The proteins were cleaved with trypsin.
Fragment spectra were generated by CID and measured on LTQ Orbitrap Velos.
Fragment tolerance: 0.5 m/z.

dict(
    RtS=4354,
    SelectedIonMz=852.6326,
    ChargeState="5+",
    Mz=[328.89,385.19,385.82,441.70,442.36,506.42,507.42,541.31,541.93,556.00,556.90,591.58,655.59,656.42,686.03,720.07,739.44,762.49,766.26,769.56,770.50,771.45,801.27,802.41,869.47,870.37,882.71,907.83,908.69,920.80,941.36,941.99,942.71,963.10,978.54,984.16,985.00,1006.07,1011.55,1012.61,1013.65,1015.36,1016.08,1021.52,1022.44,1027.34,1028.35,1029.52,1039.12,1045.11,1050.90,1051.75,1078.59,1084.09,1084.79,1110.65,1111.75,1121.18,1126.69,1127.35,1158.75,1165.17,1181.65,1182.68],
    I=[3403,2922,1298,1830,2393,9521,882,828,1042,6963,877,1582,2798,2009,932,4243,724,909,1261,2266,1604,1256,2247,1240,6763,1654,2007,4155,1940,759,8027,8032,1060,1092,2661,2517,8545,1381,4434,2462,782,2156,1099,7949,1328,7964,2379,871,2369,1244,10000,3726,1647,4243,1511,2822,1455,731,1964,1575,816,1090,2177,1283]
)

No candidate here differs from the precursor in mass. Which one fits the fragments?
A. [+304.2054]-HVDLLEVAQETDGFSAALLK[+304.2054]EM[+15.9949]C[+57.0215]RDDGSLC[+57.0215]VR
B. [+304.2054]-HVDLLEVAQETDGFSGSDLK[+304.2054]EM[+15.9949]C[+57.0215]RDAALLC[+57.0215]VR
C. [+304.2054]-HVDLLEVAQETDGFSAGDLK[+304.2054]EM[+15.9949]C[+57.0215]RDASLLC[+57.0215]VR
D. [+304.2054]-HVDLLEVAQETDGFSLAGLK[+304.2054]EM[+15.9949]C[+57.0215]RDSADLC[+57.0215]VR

Answer: B

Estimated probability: 99%
What each peak is: y18+++ = 801.27 | y20+++ = 869.47 | y21+++ = 907.83 | y22+++ = 941.36 | y25+++ = 1050.90 | b1+ = 442.36 | b2+ = 541.31 | b3++ = 328.89 | b4+ = 769.56 | b4++ = 385.19 | b5+ = 882.71 | b6+ = 1011.55 | b6++ = 506.42 | b7+ = 1110.65 | b7++ = 556.00 | b8+ = 1181.65 | b8++ = 591.58 | b9++ = 655.59 | b10++ = 720.07 | b6+ 13C = 1012.61 | b7+ 13C = 1111.75 | b8+ 13C = 1182.68